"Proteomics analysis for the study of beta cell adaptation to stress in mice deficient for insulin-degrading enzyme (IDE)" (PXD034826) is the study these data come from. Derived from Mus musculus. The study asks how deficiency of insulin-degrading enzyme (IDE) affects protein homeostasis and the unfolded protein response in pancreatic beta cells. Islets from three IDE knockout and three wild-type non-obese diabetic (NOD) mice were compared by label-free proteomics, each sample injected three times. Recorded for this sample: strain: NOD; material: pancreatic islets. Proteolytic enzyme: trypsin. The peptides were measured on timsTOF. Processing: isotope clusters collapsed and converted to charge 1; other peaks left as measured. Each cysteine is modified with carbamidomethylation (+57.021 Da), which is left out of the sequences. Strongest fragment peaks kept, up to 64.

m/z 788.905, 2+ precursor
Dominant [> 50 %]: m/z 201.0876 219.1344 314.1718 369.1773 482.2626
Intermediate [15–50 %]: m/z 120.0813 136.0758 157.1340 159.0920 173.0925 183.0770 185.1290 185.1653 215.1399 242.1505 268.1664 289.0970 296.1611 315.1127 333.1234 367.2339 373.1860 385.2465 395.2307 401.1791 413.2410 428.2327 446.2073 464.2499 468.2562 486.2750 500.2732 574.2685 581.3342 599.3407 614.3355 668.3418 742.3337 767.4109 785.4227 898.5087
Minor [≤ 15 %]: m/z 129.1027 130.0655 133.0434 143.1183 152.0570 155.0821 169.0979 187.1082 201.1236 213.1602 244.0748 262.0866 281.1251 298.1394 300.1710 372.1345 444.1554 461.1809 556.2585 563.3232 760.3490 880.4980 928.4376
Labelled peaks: 219.1344 y(2), 201.0876 b(2), 314.1718 b(3), 413.2410 b(4), 500.2732 b(5), 599.3407 b(6), 785.4227 b(7), 898.5087 b(8), 201.1236 y(2)-18, 183.0770 b(2)-18, 296.1611 b(3)-18, 395.2307 b(4)-18, 482.2626 b(5)-18, 581.3342 b(6)-18, 767.4109 b(7)-18, 880.4980 b(8)-18, 173.0925 a(2), 385.2465 a(4), 157.1340 int. AL-28, 169.0979 int. VS-18, 185.1290 int. AL, 185.1653 int. LV-28, 187.1082 int. VS, 213.1602 int. LV, 242.1505 int. LQ, 244.0748 int. CT-18, 262.0866 int. CT, 289.0970 int. QC, 300.1710 int. WL, 315.1127 int. CTA-18, 333.1234 int. CTA, 373.1860 int. SVW, 428.2327 int. WLQ, 446.2073 int. CTAI, 461.1809 int. QCTA, 486.2750 int. SVWL, 133.0434 Imm-C(cam), 159.0920 Imm-W
Putative IDs:
- EALVSVWLQCTAIS, high, 99%
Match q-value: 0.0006 | Protein match: Carboxypeptidase E (Cpe, Q00493) | Organism: Mus musculus | Measured neutral mass: 1575.795 Da | Order not shown by the fragments: E1-A2, Q9-A12, I13-S14